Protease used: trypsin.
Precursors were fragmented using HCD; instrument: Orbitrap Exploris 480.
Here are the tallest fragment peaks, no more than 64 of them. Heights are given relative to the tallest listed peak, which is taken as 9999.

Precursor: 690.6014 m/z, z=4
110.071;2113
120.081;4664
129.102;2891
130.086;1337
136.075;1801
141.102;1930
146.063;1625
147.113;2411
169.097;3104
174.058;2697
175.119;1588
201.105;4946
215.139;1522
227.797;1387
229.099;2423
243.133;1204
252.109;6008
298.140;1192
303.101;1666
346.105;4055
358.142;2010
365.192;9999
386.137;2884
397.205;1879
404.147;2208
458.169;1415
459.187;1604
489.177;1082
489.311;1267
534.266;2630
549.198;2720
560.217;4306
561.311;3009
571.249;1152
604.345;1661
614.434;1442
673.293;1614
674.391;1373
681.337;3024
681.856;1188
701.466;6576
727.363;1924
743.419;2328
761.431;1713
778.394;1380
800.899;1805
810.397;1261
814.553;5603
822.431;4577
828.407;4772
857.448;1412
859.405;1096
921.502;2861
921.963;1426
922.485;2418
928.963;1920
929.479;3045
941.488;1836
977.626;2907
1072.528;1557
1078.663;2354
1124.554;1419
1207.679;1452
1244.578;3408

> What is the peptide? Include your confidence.
NHIPVLSPALTDGSLGDMIFFHSYK
How sure: 99%

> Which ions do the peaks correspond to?
110.07 (imm(H)); 120.08 (imm(F)); 129.10 (y1-H2O); 130.09 (y1-NH3); 136.08 (imm(Y)); 147.11 (y1); 252.11 (b2); 365.19 (b3); 397.21 (y3); 534.27 (y4); 561.31 (b5); 674.39 (b6); 681.34 (y5); 743.42 (b7-H2O); 761.43 (b7); 810.40 (y6-H2O); 828.41 (y6); 859.41 (y15 2+); 941.49 (y7); 1072.53 (y8); 1244.58 (y10)

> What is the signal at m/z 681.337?
At m/z 681.337: y5, corresponding to the last 5 residues (FHSYK), charge 1+.

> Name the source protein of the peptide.
Deoxyhypusine synthase (Dhps, Q3TXU5), residues 227 to 251.